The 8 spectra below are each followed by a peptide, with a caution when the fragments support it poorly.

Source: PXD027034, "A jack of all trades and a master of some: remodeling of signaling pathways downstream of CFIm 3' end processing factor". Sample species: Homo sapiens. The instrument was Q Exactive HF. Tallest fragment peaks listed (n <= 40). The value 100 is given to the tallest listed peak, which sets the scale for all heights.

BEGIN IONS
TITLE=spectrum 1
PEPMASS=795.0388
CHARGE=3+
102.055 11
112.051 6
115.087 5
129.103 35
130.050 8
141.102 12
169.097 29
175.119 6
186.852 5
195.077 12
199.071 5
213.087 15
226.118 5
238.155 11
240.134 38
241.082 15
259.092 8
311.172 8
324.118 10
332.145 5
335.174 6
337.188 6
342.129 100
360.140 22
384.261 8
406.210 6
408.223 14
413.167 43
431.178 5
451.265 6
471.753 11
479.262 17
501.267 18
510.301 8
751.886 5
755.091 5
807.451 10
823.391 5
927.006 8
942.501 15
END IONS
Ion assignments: no assignments
Suggested sequence: no reliable match
Observed mass: 2382.095 Da

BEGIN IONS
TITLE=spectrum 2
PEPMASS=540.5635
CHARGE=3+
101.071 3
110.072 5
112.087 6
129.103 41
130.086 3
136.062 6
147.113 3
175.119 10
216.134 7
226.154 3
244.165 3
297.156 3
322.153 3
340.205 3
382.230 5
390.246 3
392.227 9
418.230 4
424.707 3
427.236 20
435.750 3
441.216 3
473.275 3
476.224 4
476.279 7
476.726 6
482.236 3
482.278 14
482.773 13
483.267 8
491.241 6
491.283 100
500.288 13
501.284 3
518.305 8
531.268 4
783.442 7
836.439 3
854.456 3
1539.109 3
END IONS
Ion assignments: no assignments
Suggested sequence: unknown
Observed mass: 1618.669 Da

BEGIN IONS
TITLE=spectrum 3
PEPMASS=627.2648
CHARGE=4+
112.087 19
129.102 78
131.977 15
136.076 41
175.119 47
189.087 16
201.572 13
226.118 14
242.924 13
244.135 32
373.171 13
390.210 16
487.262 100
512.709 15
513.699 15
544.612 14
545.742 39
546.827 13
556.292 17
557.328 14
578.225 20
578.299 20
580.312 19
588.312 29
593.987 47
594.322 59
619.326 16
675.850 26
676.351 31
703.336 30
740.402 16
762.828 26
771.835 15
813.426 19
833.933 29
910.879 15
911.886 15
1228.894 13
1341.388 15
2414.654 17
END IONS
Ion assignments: no assignments
Suggested sequence: no confident match
Observed mass: 2505.030 Da

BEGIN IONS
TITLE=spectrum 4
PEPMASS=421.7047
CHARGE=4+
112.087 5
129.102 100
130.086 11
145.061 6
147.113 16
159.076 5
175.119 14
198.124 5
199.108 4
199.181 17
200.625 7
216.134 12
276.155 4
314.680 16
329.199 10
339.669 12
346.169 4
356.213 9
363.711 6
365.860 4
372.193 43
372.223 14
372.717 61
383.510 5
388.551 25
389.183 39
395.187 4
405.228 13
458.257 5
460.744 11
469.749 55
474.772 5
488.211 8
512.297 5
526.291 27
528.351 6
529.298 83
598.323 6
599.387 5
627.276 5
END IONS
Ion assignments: no assignments
Suggested sequence: not identified
Observed mass: 1682.790 Da

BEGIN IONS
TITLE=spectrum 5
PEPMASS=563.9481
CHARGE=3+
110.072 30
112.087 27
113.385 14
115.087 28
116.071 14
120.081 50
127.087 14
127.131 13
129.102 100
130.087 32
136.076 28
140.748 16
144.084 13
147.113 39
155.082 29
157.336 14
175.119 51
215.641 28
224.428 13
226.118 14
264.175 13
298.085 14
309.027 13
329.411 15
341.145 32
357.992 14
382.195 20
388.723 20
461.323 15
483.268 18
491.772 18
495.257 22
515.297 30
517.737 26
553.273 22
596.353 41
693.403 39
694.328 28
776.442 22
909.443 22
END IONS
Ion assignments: no assignments
Suggested sequence: none found
Observed mass: 1688.822 Da

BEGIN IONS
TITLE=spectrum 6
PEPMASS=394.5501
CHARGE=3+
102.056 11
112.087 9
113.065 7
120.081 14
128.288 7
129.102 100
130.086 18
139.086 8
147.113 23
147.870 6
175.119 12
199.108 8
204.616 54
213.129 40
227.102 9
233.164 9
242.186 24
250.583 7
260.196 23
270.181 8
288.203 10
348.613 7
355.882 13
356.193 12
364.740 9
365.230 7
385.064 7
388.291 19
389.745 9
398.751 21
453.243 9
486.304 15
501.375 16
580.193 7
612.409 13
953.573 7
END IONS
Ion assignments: no assignments
Suggested sequence: no confident match
Observed mass: 1180.628 Da

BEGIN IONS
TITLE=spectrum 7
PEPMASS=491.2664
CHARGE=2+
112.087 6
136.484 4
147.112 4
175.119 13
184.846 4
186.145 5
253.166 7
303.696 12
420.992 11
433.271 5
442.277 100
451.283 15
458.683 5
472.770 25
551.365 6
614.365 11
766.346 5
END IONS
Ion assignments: no assignments
Suggested sequence: unidentified
Observed mass: 980.518 Da

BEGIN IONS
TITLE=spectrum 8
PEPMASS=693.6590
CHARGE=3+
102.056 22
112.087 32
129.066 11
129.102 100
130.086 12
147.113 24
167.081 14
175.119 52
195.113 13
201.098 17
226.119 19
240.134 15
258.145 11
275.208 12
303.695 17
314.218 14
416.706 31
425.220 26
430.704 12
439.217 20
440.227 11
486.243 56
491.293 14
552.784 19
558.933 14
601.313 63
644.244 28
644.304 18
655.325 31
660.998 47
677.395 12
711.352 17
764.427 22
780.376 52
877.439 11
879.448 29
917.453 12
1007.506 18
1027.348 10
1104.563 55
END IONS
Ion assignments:
175.12 y1+
491.29 y4+
677.40 y6+
764.43 y7+
879.45 y8+
440.23 y8++
1007.51 y9+
1104.56 y10+
552.78 y10++
601.31 y11++
486.24 b4+
711.35 b6+
780.38 b7-H3PO4+
877.44 b8-H3PO4+
439.22 b8-H3PO4++
661.00 prec-H3PO4+++
195.11 int. PP
226.12 int. PQ
112.09 imm(R-NH3)
Suggested sequence: SRQNPQS(ph)PPQDSSVTSKR, 99%
Intensity explained: 55%; Bond coverage: 10 of 17; Observed mass: 2077.955 Da